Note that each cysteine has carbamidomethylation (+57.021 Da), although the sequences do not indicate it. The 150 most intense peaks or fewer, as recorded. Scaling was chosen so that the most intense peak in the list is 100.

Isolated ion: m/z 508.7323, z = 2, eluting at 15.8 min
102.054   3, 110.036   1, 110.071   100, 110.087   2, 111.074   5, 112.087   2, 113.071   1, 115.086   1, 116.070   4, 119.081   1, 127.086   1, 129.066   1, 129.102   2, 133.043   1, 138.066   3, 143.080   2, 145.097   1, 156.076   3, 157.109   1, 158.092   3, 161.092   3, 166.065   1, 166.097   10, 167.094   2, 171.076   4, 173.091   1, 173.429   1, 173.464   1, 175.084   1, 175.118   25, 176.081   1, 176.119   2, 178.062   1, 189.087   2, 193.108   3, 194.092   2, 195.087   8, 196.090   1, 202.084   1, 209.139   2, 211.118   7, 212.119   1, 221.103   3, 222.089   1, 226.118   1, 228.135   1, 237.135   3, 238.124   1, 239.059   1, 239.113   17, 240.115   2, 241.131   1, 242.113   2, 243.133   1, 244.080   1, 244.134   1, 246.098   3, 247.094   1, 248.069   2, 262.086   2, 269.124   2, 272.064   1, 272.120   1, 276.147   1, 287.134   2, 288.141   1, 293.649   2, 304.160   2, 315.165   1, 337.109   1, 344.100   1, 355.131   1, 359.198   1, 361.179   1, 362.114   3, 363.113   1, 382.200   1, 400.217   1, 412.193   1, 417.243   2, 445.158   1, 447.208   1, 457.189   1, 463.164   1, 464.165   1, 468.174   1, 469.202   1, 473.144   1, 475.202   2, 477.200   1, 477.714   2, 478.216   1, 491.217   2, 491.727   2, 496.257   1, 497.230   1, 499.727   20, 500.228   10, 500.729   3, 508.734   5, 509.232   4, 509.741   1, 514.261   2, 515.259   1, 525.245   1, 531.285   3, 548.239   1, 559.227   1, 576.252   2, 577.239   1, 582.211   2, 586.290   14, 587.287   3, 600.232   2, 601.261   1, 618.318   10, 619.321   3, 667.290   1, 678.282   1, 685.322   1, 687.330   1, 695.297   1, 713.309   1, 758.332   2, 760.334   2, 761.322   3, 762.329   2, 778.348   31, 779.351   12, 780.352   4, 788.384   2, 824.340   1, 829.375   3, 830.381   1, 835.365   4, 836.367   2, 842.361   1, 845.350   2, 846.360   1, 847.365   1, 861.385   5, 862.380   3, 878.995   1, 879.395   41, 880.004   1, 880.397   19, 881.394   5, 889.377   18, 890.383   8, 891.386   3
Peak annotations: 175.118 (y1 +R) | 304.160 (y2 +E) | 417.243 (y3 +L) | 531.285 (y4 +N) | 618.318 (y5 +S) | 778.348 (y6 +C) | 879.395 (y7 +T) | 239.113 (b2 +HT) | 157.109 (y1-H2O) | 158.092 (y1-NH3) | 287.134 (y2-NH3) | 400.217 (y3-NH3) | 514.261 (y4-NH3) | 760.334 (y6-H2O) | 761.322 (y6-NH3) | 861.385 (y7-H2O) | 221.103 (b2-H2O) | 582.211 (b5-H2O) | 824.340 (b7-H2O) | 211.118 (a2) | 499.727 (prec-H2O 2+) | 508.734 (prec 2+) | 228.135 (int. NL) | 243.133 (int. LE) | 248.069 (int. CS) | 262.086 (int. TC) | 315.165 (int. SNL) | 344.100 (int. CSN-H2O) | 362.114 (int. CSN) | 102.054 (E immonium) | 110.071 (H immonium) | 112.087 (R-NH3 immonium) | 133.043 (C(cam) immonium) | 111.074 (H immonium isotope) | 240.115 (b2 isotope) | 500.228 (prec-H2O 2+ isotope) | 500.729 (prec-H2O 2+ 2nd isotope) | 509.232 (prec 2+ isotope) | 619.321 (y5 isotope) | 762.329 (y6-NH3 isotope) | 779.351 (y6 isotope) | 780.352 (y6 2nd isotope) | 880.397 (y7 isotope) | 881.394 (y7 2nd isotope)
Putative peptide: HTCSNLER [99%]
Elemental formula: C39H65N15O15S | Precursor error: -0.5 ppm | Share of listed intensity explained: 65% | Order not shown by the fragments: none

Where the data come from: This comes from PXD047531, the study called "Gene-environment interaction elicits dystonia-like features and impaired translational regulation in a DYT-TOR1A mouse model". The origin of the sample is Mus musculus. Experimental condition: material: cerebral cortex; treatment: naive (no nerve injury); fraction: 5. Cleavage enzyme: trypsin. Spectra were acquired by HCD fragmentation; the instrument was Orbitrap Fusion.